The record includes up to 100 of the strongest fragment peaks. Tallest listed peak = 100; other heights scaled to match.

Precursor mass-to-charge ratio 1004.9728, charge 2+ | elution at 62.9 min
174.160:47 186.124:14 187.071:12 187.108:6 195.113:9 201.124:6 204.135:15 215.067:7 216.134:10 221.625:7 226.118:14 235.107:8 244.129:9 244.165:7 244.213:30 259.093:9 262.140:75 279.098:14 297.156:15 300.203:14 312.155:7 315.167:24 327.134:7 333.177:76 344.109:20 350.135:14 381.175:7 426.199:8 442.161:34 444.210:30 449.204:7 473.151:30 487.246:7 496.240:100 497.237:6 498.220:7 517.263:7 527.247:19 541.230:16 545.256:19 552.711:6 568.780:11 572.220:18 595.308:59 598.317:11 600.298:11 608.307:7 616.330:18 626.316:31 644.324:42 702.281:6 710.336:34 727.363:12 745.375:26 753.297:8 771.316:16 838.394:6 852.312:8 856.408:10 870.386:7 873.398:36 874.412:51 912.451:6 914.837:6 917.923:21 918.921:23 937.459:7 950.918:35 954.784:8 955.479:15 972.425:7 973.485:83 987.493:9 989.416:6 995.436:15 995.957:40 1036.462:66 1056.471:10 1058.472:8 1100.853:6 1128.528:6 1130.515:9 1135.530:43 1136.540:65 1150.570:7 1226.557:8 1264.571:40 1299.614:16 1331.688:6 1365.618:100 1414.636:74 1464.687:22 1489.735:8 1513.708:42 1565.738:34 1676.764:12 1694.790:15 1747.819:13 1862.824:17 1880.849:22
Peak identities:
1365.618 → y11
496.240 → y4
973.485 → b9
333.177 → y3
262.140 → y2
1414.636 → b12
1036.462 → y8
1136.540 → b10
595.308 → y5
874.412 → b8
1135.530 → y9
644.324 → b6
1513.708 → b13
1264.571 → y10
873.398 → y7
710.336 → y6
442.161 → internal YYD
1565.738 → y13
626.316 → b6-H2O
444.210 → b4
745.375 → b7
315.167 → b3
1880.849 → y16
1464.687 → y12
527.247 → b5-H2O
545.256 → b5
616.330 → a6
1862.824 → b16
1299.614 → b11
541.230 → internal VYYD
297.156 → b3-H2O
1694.790 → y14
955.479 → b9-H2O
279.098 → internal YD
350.135 → internal YAD
186.124 → b2
1747.819 → b15
1676.764 → b14
187.071 → internal GE
727.363 → b7-H2O
568.780 → b10^2+
856.408 → b8-H2O
259.093 → internal EE
244.129 → y2-H2O
235.107 → internal YA
426.199 → b4-H2O
449.204 → internal DVYA
517.263 → a5
487.246 → b9^2+
327.134 → internal YY
201.124 → internal TV
Sequence: KGEETVTEVYYDVYADK
Probability: 0.99
Other possibilities: none in contention
Mods: none
Elemental formula: C90H133N19O33
Monoisotopic mass: 2007.9313 Da
Mass error: -0.1 ppm
Explained intensity: 72%
Backbone bonds with an ion: 16 of 16
Protein's organism: Entamoeba histolytica
Observed mass: 2007.931 Da

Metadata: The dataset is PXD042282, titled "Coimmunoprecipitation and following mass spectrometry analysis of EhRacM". The sample was obtained from Entamoeba histolytica HM-1:IMSS. Conditions of this sample: strain: HM-1:IMSS; material: trophozoites; genotype: HA-EhRacM overexpression; treatment: DSP crosslinking; medium: BIS medium; extract: anti-HA co-immunoprecipitation eluate. Protease for the digest: trypsin. Instrument used: Orbitrap Fusion Lumos.